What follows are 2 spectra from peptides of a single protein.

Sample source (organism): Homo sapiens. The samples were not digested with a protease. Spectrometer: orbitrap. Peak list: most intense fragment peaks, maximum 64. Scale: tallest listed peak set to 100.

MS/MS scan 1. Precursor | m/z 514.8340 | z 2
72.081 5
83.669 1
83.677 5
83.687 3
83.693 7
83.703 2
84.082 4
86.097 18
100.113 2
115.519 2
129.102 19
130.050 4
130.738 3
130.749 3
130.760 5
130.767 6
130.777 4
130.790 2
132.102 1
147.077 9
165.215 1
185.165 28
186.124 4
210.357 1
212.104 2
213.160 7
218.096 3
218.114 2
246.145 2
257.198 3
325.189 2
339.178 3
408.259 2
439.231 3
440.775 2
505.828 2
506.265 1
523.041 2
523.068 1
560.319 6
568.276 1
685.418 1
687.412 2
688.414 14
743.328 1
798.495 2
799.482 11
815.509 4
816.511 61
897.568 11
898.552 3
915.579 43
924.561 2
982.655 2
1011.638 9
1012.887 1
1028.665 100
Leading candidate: LVKKKWNL
Confidence: 99%
Peaks accounted for: y1 (132.102) | y2 (246.145) | y4 (560.319) | y5 (688.414) | y6 (816.511) | y7 (915.579) | b2 (213.160) | b7 (897.568) | y6-NH3 (799.482) | y7-NH3 (898.552) | b7-NH3 2+ (440.775) | a2 (185.165) | p-H2O 2+ (505.828) | p (1028.665) | KK internal (257.198) | Imm-V (72.081) | Imm-K-NH3 (84.082) | Imm-L/I (86.097)

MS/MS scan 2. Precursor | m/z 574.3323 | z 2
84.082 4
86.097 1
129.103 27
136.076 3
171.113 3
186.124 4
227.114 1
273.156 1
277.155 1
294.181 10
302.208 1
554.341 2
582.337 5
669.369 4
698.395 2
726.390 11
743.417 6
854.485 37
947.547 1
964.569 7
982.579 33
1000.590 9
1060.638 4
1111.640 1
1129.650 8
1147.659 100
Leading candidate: SRAGPLSGKKF
Confidence: 99%
Peaks accounted for: y2 (294.181) | b6 (582.337) | b7 (669.369) | b8 (726.390) | b9 (854.485) | b10 (982.579) | y2-NH3 (277.155) | b2-NH3 (227.114) | b10-H2O (964.569) | a6 (554.341) | a8 (698.395) | p (1147.659) | GK internal (186.124) | SGK internal (273.156) | Imm-K-NH3 (84.082) | Imm-L/I (86.097)

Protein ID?
Probable ATP-dependent RNA helicase DDX5 (DDX5, P17844).

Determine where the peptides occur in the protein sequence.
SRAGPLSGKKF (24-34), LVKKKWNL (41-48).

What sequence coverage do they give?
19 of 614 amino acid residues (3%).